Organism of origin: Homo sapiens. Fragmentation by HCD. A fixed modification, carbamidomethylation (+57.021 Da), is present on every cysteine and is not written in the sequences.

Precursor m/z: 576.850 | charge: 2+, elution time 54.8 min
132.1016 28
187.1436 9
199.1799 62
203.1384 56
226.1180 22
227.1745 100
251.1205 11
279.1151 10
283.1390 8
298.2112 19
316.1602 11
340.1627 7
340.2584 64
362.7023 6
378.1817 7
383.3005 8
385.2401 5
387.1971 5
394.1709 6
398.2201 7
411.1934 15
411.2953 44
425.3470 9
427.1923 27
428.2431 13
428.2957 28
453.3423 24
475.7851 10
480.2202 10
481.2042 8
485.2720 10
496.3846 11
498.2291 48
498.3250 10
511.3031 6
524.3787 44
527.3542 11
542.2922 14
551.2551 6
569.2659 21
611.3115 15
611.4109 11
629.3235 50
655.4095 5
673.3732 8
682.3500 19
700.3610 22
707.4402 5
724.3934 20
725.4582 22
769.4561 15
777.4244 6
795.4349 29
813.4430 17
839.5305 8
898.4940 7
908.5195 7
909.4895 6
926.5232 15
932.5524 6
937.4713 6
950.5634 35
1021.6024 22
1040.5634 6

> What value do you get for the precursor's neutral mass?
1151.685 Da, found by subtracting 1.00728 from the m/z and multiplying the difference by 2.

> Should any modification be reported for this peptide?
No, none.

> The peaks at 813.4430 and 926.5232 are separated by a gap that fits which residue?
It works out to 113.0802, which fits leucine or isoleucine (L/I) (residue mass 113.0841).

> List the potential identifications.
- LIILASGGPQAL - 99%

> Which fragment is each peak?
mz,ion
227.1745,b2
340.2584,b3
199.1799,a2
203.1384,y2
629.3235,y7
411.2953,internal-IILA
524.3787,b5
950.5634,b10
795.4349,y9-H2O
132.1016,y1
453.3423,b4
226.1180,internal-PQ
700.3610,y8
725.4582,b8
1021.6024,b11
298.2112,internal-ILA
682.3500,y8-H2O
813.4430,y9
611.3115,y7-H2O
926.5232,y10
542.2922,y6
611.4109,b6
496.3846,a5
485.2720,y5
425.3470,a4
283.1390,internal-GPQ
340.1627,internal-GGPQ
908.5195,y10-H2O
932.5524,b10-H2O
707.4402,b8-H2O
Likely also present: MFVLTVAAENQVPLAK (3+), giving b2 279.1151, b3 378.1817, y5 527.3542, y6 655.4095, y7 769.4561, y8 898.4940, y10 1040.5634